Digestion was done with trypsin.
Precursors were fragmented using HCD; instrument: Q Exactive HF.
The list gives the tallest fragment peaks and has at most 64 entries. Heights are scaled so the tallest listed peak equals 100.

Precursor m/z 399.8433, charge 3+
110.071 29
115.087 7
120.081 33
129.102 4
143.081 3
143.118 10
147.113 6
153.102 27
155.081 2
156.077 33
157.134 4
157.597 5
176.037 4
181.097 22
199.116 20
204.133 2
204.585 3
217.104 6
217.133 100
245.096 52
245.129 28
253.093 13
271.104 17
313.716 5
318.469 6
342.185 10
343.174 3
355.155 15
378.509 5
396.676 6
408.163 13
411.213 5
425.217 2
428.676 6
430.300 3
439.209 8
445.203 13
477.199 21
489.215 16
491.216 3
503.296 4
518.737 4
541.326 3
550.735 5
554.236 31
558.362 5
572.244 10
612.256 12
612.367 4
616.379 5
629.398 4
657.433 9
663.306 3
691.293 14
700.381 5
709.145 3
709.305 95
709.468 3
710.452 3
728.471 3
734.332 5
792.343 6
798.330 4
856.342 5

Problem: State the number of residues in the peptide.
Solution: 10 amino acid residues.

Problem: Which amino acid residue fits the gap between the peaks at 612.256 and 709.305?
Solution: The residue mass of proline (P) is 97.053, which matches the gap of 97.049.

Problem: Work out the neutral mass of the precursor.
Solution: 1196.508 Da = 3 × (m/z − 1.00728).

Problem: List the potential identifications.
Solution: {"PFPM(ox)PGFHDH": "very strong"}

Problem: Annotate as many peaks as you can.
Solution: 110.071 immonium H, 120.081 immonium F, 155.081 internal-PG, 156.077 y1+, 204.585 y3++, 217.133 a2+, 245.096 internal-PM(ox), 245.129 b2+, 253.093 y2-H2O+, 271.104 y2+, 318.469 y8+++, 342.185 b3+, 355.155 y6++, 378.509 p-CH4SO+++, 396.676 y7-CH4SO++, 408.163 y3+, 425.217 b4-CH4SO+, 428.676 y7++, 439.209 internal-PGFH, 445.203 y8-CH4SO++, 477.199 y8++, 489.215 b4+, 518.737 y9-CH4SO++, 550.735 y9++, 554.236 internal-PGFHD, 612.256 y5+, 691.293 y6-H2O+, 709.305 y6+, 792.343 y7-CH4SO+, 856.342 y7+